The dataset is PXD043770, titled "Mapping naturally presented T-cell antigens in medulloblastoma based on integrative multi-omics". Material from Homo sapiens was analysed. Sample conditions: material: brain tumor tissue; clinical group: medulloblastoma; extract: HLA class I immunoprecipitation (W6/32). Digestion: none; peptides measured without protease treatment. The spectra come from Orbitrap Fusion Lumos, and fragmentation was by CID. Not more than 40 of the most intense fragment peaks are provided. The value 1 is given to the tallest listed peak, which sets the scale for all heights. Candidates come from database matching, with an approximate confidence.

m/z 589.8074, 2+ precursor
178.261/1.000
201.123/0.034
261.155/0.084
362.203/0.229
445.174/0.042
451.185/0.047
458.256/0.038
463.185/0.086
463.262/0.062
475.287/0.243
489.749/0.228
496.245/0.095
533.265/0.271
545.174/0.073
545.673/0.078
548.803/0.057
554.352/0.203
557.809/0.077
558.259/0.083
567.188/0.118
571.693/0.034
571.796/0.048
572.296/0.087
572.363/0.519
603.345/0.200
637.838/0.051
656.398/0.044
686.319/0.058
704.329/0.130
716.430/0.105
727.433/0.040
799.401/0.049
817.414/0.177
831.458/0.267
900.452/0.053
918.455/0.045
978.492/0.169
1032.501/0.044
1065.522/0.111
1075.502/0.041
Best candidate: ISM[Oxidation]DLQLTNK
Probability correct: 0.99
Runners-up: none in contention
Modified residues: oxidation on M3; Matched intensity: 52%; From protein: AP-1 complex subunit beta-1 (AP1B1, Q10567); Position in protein: 745-754; Protein's organism: Homo sapiens; Observed mass: 1177.600 Da; Order not fixed by the main ion series: none
Assignments: 201.123 [b2] | 261.155 [y2] | 362.203 [y3] | 445.174 [b4-H2O] | 458.256 [y4-NH3] | 463.185 [b4] | 475.287 [y4] | 489.749 [y8++] | 533.265 [y9++] | 557.809 [p-CH4SO++] | 558.259 [b5-H2O] | 603.345 [y5] | 686.319 [b6-H2O] | 704.329 [b6] | 716.430 [y6] | 799.401 [b7-H2O] | 817.414 [b7] | 831.458 [y7] | 900.452 [b8-H2O] | 918.455 [b8] | 978.492 [y8] | 1032.501 [b9] | 1065.522 [y9]